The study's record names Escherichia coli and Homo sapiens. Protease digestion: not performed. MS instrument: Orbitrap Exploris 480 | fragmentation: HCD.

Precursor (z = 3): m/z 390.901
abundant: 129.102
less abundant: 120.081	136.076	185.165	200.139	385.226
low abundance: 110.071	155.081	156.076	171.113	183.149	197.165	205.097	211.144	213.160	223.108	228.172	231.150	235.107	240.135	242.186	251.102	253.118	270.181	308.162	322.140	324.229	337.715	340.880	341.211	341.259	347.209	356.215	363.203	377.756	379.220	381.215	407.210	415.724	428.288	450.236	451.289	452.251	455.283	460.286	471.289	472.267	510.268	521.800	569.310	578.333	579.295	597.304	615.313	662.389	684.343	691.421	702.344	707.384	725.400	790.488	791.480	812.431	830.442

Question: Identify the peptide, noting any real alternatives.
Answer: KVIKSYAKFS - 99%

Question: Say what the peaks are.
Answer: 120.08 = imm. F; 136.08 = imm. Y; 185.17 = VI-28 internal; 200.14 = AK internal; 211.14 = b2-17; 213.16 = VI internal; 223.11 = SY-28 internal; 228.17 = b2; 235.11 = y2-18; 242.19 = IK internal; 251.10 = SY internal; 253.12 = y2; 270.18 = b5-17^2+; 308.16 = y5^2+; 322.14 = SYA internal; 324.23 = b3-17; 341.26 = b3; 347.21 = AKF internal; 363.20 = y3-18; 381.22 = y3; 385.23 = prec-17^3+; 407.21 = y7-17^2+; 415.72 = y7^2+; 428.29 = VIKS internal; 450.24 = KSYA internal; 452.25 = y4; 472.27 = y8^2+; 510.27 = YAKF internal; 521.80 = y9^2+; 597.30 = y5-18; 615.31 = y5; 684.34 = y6-18; 702.34 = y6; 790.49 = b7; 812.43 = y7-18; 830.44 = y7